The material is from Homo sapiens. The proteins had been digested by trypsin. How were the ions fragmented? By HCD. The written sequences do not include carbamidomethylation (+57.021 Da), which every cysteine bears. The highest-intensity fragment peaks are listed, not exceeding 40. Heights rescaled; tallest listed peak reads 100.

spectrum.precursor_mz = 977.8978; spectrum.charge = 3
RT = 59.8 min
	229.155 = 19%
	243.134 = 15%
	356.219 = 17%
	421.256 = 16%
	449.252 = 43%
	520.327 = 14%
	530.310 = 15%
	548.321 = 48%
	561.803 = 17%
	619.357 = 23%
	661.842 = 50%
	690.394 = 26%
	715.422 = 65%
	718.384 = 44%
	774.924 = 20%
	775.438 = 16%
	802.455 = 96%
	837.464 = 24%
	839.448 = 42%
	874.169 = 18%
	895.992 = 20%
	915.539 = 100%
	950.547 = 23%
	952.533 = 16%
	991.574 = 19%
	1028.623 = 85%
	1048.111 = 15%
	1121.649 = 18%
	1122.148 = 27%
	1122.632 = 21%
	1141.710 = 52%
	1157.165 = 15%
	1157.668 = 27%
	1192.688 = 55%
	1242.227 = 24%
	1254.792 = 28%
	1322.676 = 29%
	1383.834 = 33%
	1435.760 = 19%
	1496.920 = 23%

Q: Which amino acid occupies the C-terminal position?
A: That is lysine (K).

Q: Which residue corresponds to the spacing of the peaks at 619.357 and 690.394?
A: The match is alanine (A): gap 71.037, residue mass 71.037.

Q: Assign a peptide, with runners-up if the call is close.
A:
* TPLHVAAFLGDAEIIELLILSGARVNAK	secure

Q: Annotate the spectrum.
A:
mz,ion
915.539,y9
802.455,y8
1028.623,y10
715.422,y7
1192.688,y23^2
1141.710,y11
661.842,b13^2
548.321,b5
718.384,b14^2
449.252,b4
839.448,b16^2
1383.834,y13
1322.676,b13
1254.792,y12
1157.668,y22^2 M+1
1122.148,y21^2 M+1
690.394,b7
837.464,b8
1242.227,y24^2
619.357,b6
950.547,b9
1496.920,y14
895.992,b17^2
774.924,b15^2
1435.760,b14
991.574,y19^2
1121.649,y21^2
874.169,y25^3
561.803,b11^2
356.219,int. EII
421.256,a4
952.533,b18^2
1048.111,y20^2
243.134,int. EI
530.310,b5-H2O
1157.165,y22^2
520.327,a5